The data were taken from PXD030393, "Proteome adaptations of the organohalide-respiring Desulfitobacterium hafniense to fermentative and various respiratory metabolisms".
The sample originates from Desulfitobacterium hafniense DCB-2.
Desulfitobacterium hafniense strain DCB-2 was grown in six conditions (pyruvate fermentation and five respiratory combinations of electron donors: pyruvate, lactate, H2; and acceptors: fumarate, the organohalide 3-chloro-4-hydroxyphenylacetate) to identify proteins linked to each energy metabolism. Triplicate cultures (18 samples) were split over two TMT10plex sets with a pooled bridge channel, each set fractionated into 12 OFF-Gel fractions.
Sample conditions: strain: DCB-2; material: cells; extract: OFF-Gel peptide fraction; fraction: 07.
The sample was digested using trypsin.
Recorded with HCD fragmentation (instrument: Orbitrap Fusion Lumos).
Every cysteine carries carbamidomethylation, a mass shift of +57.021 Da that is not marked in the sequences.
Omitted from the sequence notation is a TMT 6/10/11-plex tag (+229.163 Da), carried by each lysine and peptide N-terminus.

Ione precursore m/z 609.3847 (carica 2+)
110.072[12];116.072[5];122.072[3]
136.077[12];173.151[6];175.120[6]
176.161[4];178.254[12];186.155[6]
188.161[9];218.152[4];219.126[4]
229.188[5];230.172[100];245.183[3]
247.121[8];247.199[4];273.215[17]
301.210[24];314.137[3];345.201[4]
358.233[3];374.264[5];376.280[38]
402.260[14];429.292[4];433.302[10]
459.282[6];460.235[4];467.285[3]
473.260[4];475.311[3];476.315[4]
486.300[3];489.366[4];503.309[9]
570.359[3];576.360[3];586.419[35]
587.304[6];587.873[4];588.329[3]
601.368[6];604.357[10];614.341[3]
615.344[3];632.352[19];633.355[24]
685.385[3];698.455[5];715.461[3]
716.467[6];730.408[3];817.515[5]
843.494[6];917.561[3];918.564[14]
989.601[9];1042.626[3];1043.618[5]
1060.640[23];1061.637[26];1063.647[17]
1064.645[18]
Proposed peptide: ATTEPLK
Confidence: 0.99
PTMs: only the fixed ones; Elemental formula: C49[13C]8H98N10[15N]2O16; Matched intensity: 47%; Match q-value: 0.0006; Order not shown by the fragments: none
Labelled peaks: 376.280 y1, 489.366 y2, 586.419 y3, 715.461 y4, 358.233 y4++, 917.561 y6, 459.282 y6++, 301.210 b1, 402.260 b2, 503.309 b3, 632.352 b4, 614.341 b4-H2O, 273.215 a1, 374.264 a2, 475.311 a3, 604.357 a4, 230.172 whole tag